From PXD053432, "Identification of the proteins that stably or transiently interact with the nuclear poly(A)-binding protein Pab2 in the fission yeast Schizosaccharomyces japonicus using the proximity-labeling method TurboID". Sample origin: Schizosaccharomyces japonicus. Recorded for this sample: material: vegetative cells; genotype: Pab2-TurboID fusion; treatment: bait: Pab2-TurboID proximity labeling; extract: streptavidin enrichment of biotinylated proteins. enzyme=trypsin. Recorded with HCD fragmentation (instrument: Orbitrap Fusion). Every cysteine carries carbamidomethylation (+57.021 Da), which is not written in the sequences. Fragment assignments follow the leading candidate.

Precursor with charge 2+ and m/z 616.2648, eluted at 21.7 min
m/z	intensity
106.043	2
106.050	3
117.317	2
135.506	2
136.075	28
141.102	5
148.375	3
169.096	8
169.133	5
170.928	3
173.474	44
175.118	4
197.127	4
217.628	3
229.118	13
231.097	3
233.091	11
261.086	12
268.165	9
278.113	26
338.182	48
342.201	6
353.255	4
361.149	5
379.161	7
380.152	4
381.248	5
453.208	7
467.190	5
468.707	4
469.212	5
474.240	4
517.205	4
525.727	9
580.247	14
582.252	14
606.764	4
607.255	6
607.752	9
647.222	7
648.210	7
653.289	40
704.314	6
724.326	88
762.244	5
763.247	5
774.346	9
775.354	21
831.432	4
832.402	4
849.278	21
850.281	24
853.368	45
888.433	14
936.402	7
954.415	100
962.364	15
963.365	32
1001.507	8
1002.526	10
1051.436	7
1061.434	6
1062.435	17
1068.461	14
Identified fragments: y1+ +R (175.118) | y2+ +Y (338.182) | y3+ +D (453.208) | y4+ +E (582.252) | y5+ +A (653.289) | y6+ +A (724.326) | y7+ +E (853.368) | y8+ +T (954.415) | y9+ +N (1068.461) | b2+ +YN (278.113) | b3+ +T (379.161) | y8-H2O+ (936.402) | y8-H2O++ (468.707) | y9-NH3+ (1051.436) | y9-H2O++ (525.727) | b2-NH3+ (261.086) | b3-H2O+ (361.149) | prec-H2O++ (607.255) | prec-NH3++ (607.752) | internal TE (231.097) | immonium Y (136.075) | y8-H2O++ M+1 (469.212)
Shortlist:
1. YNTEAAEDYR	secure, 99%
Calculated monoisotopic mass: 1230.5153 Da; Precursor error: -0.2 ppm; Intensity explained: 56%; From protein: GTPase activating protein (SJAG_03268, B6K3S7); Location: 100-109